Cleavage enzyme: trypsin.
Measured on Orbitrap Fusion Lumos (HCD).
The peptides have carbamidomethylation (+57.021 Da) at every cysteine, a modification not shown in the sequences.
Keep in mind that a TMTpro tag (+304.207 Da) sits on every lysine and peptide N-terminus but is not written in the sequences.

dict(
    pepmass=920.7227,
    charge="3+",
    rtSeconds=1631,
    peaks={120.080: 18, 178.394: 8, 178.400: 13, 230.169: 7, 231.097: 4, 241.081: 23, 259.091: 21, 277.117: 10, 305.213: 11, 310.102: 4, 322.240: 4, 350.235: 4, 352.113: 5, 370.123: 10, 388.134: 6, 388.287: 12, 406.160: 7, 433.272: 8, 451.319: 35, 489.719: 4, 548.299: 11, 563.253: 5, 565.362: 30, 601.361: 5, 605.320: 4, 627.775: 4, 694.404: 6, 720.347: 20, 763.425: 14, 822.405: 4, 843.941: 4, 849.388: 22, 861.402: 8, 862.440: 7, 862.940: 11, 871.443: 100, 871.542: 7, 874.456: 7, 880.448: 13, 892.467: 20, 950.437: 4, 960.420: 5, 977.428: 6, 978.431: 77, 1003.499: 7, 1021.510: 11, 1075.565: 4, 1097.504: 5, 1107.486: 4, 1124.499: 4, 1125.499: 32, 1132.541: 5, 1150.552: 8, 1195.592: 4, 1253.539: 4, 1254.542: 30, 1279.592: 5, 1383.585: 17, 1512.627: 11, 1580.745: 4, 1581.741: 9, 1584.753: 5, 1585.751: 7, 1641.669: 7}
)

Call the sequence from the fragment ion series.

For precursor m/z 920.7227 and charge 3+: neutral mass 2759.146 Da.

y ions in order from the C-terminus, measured from water plus a proton (19.018):
y1 451.319: +432.301 = K(+304.21)
y2 565.362: +114.043 = N
y3 694.404: +129.042 = E
y4 861.402: +166.998 = S(+79.97)
From the end of the y ladder to the whole peptide (MH+): 1898.75 = a stretch that the mass alone does not identify

b series, read from the N-terminus, beginning at a proton (1.007):
b1 433.272: +432.265 = Q with the terminal +304.21
b2 548.299: +115.027 = D
b3 605.320: +57.021 = G
b4 720.347: +115.027 = D
b5 849.388: +129.041 = E
b6 978.431: +129.043 = E
b7 1125.499: +147.068 = F
b8 1254.542: +129.043 = E
b9 1383.585: +129.043 = E
b10 1512.627: +129.042 = E
b11 1641.669: +129.042 = E

Given the precursor mass, the b ion at 1641.669 and the y ion at 861.402 break bonds that are 258.09 apart: a mass that would fit E + E

These singly charged ions give only part of the sequence: QDGDEEFEEEE[gap 258.09]S[Phospho]ENK.

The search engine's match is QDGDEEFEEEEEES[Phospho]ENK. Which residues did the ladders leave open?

- EE: calculated 258.085, observed 258.09
Peptide mass: 2759.147 Da (calculated).

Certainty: 0.99
Assignments: 120.080 -> imm. F, 231.097 -> internal EE-CO, 241.081 -> internal EE-H2O, 259.091 -> internal EE, 277.117 -> internal EF, 305.213 -> whole tag, 370.123 -> internal EEE-H2O, 388.134 -> internal EEE, 406.160 -> internal EEF, 433.272 -> b1, 451.319 -> y1, 548.299 -> b2, 565.362 -> y2, 605.320 -> b3, 694.404 -> y3, 720.347 -> b4, 763.425 -> y4-H3PO4, 849.388 -> b5, 861.402 -> y4, 892.467 -> y5-H3PO4, 950.437 -> a6, 960.420 -> b6-H2O, 978.431 -> b6, 1021.510 -> y6-H3PO4, 1097.504 -> a7, 1107.486 -> b7-H2O, 1125.499 -> b7, 1150.552 -> y7-H3PO4, 1254.542 -> b8, 1279.592 -> y8-H3PO4, 1383.585 -> b9, 1512.627 -> b10, 1641.669 -> b11